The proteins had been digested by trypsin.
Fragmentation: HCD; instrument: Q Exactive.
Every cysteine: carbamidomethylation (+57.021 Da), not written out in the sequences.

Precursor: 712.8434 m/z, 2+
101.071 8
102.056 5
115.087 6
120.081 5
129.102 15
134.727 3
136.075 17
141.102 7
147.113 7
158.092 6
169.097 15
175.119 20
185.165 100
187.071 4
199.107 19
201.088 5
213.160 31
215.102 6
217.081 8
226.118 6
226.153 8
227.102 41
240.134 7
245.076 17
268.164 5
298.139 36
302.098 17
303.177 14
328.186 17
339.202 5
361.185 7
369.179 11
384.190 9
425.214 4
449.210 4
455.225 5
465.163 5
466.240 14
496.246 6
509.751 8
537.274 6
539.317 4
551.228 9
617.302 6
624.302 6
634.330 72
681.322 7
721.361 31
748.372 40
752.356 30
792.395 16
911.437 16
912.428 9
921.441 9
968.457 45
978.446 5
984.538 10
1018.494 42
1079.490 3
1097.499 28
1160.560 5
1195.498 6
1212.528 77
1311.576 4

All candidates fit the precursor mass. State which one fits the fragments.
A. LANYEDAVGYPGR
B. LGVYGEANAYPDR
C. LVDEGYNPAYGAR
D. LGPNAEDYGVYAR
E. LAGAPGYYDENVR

Candidate C. b and y ions matched: 2 for A, 2 for B, 12 for C, 3 for D and 2 for E.

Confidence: high
Matched peaks: 185.165 a2, 1212.528 y11, 634.330 y6, 968.457 y9, 748.372 y7, 213.160 b2, 1097.499 y10, 175.119 y1, 136.075 immonium Y, 302.098 internal DEG, 328.186 b3, 245.076 internal DE, 911.437 y8, 169.097 internal PA, 303.177 y3, 466.240 y4, 217.081 internal DE-28, 141.102 internal PA-28, 617.302 y6-17, 1195.498 y11-17, 158.092 y1-17, 215.102 internal VD, 537.274 y5, 465.163 internal DEGY, 102.056 immonium E, 449.210 y4-17, 187.071 internal EG, 1079.490 y10-18